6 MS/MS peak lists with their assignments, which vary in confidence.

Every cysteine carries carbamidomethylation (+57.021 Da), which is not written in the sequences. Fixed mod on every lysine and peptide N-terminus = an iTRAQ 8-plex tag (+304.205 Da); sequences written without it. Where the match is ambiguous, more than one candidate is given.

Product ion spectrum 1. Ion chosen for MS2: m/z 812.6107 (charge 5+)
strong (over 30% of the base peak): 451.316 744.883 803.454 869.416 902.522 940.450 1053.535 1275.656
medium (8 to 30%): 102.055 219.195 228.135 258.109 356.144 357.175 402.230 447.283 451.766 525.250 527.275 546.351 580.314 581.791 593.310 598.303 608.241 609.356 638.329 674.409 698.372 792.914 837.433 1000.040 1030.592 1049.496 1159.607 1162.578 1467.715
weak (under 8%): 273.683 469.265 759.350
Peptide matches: {"AAVQEVQESGQGLAAIMMEALQGEGGIIAGDEEFFR with an M+3 precursor": "85%"}
PTMs: only the fixed ones
Molecular formula: C168[13C]7H279N46[15N]O59S2
Calculated mass: 4054.9923 Da
Residues whose order the peaks leave open: A1-A2, S9-A20, L21-E32, F34-R36
Ions assigned: E immonium (102.055); internal-GGI (228.135); internal-VQE (357.175); b2 (447.283); y3 (469.265); b3 (546.351); y4 (598.303); b4 (674.409); b5 (803.454); y16(2+) (869.416); b6 (902.522); b7 (1030.592); b8 (1159.607)

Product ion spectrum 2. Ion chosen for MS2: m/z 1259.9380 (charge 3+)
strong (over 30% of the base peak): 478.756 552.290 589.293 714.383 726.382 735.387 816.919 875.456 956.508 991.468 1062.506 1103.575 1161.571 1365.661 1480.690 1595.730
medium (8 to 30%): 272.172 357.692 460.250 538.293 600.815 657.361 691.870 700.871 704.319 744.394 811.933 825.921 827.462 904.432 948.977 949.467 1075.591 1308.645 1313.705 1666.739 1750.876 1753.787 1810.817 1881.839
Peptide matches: {"NTGHLEFPLSSYVM(ox)AGSADN(deam)GFVASSIDESTPR": "99%"}
PTMs: oxidation on M14 and deamidation on N20
Molecular formula: C156[13C]7H249N42[15N]O58S
Calculated mass: 3776.7783 Da
Residues whose order the peaks leave open: N1-H4, S26-I27, S30-T31, P32-R33
Ions assigned: y2 (272.172); b4(2+) (357.692); y4 (460.250); b6(2+) (478.756); b7(2+) (552.290); y5 (589.293); b8(2+) (600.815); b9(2+) (657.361); b10-H2O(2+) (691.870); b10(2+) (700.871); y6 (704.319); b4 (714.383); b11-H2O(2+) (735.387); b11(2+) (744.394); b12-H2O(2+) (816.919); b12(2+) (825.921); b5 (827.462); b13(2+) (875.456); y8 (904.432); b14(2+) (948.977); b6 (956.508); y9 (991.468); y10 (1062.506); b7 (1103.575); y11 (1161.571); y12 (1308.645); b9 (1313.705); y13 (1365.661); y14 (1480.690); y15 (1595.730); y16 (1666.739); y17 (1753.787); y18 (1810.817); y19 (1881.839)

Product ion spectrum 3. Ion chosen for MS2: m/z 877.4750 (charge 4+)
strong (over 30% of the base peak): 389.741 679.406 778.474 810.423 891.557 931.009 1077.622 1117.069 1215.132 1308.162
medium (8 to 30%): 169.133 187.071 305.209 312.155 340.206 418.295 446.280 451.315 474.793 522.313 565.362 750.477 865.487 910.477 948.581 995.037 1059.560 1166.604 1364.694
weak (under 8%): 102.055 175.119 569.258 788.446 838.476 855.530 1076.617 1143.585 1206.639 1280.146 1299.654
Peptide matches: {"IFNVIGEPVDEQGEVKYDETLPIHR with an M+1 precursor": "99%"}
PTMs: only the fixed ones
Molecular formula: C144[13C]14H249N39[15N]2O48
Calculated mass: 3504.8714 Da
Residues whose order the peaks leave open: G13-V15, Y17-D18, E19-L21, P22-H24
Ions assigned: E immonium (102.055); y1 (175.119); internal-GE (187.071); intact tag (305.209); internal-PVD (312.155); b1 (418.295); y4 (522.313); b2 (565.362); internal-PVDEQ (569.258); b3 (679.406); a4 (750.477); b4 (778.474); y10(2+) (788.446); y18(3+) (810.423); y7 (865.487); b5 (891.557); y13(2+) (931.009); b6 (948.581); y14(2+) (995.037); y15(2+) (1059.560); b7 (1077.622); y16(2+) (1117.069); y9 (1143.585); y17(2+) (1166.604); y18(2+) (1215.132); y20-NH3(2+) (1299.654); y20(2+) (1308.162); y21(2+) (1364.694)

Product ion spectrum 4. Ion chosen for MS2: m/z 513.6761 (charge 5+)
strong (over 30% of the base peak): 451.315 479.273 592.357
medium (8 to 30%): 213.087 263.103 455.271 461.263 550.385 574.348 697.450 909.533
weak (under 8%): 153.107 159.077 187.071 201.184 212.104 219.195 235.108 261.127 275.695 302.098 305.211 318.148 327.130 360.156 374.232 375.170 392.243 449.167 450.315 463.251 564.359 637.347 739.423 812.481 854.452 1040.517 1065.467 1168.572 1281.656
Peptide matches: {"SSIFDADAGIM(ox)LNPN(deam)FVK": "98%"}
PTMs: oxidation on M11 and deamidation on N15
Molecular formula: C101[13C]14H182N26[15N]2O35S
Calculated mass: 2563.3454 Da
Residues whose order the peaks leave open: A6-D7, A8-G9, M11-N13
Ions assigned: internal-DA-CO (159.077); internal-DA (187.071); internal-NP (212.104); internal-PN(deam) (213.087); internal-FD-CO (235.108); internal-IM(ox) (261.127); internal-FD (263.103); y2(2+) (275.695); internal-DAD (302.098); intact tag (305.211); internal-GIM(ox) (318.148); internal-NPN(deam) (327.130); internal-PN(deam)F (360.156); internal-M(ox)LN (375.170); b1 (392.243); internal-FDAD (449.167); y1 (451.315); y5(2+) (455.271); b2-H2O (461.263); b2 (479.273); y2 (550.385); a3 (564.359); b3-H2O (574.348); b3 (592.357); y3 (697.450); b4 (739.423); y4 (812.481); b5 (854.452); y5 (909.533); b7 (1040.517); b9 (1168.572); b10 (1281.656)

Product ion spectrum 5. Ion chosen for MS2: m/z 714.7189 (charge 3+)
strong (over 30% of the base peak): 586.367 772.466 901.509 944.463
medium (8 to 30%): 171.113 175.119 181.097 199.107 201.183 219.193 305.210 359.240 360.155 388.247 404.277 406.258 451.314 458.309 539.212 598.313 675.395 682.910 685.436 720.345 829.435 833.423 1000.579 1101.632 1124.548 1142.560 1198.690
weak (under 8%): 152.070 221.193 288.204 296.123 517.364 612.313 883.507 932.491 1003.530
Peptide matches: {"TYP(ox)FDPTVESVQVALR": "70%"}
Ions assigned: internal-VA (171.113); y1 (175.119); internal-PT-H2O (181.097); internal-PT (199.107); y2 (288.204); intact tag (305.210); y3 (359.240); internal-FDP (360.155); b1 (406.258); y4 (458.309); internal-YP(ox)FD (539.212); y5 (586.367); y6 (685.436); y7 (772.466); b4 (829.435); y8-H2O (883.507); y8 (901.509); b5 (944.463); y9 (1000.579); y10 (1101.632); b7-H2O (1124.548); b7 (1142.560); y11 (1198.690)

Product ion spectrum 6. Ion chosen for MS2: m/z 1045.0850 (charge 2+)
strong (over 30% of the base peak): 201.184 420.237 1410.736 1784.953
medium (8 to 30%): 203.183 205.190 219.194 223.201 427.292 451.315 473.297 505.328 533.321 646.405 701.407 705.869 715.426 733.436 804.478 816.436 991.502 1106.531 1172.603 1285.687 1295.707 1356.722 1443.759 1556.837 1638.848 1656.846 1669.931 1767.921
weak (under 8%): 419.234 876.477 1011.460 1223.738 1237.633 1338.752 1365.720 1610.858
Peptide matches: {"DILSAIGALDDVEK, carrying a sodium ion in place of a proton (+21.982 Da) at an undetermined site": "90%"}
Ions assigned: b1 (420.237); y1 (451.315); a2 (505.328); b2 (533.321); b3 (646.405); b4-H2O (715.426); b4 (733.436); b5 (804.478); y4 (816.436); y8 (1172.603); y9 (1285.687); y10 (1356.722); b11 (1410.736); y11 (1443.759); y12 (1556.837); a13 (1610.858); b13 (1638.848); y13 (1669.931)

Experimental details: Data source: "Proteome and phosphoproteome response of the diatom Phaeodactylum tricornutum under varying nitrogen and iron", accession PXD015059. Origin (species): Phaeodactylum tricornutum. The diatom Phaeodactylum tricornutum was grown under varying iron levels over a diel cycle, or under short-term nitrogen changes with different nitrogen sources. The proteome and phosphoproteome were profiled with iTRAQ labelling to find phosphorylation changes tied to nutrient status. Sample details: material: cells. Protease used: trypsin. Note that the instrument was LTQ Orbitrap Velos.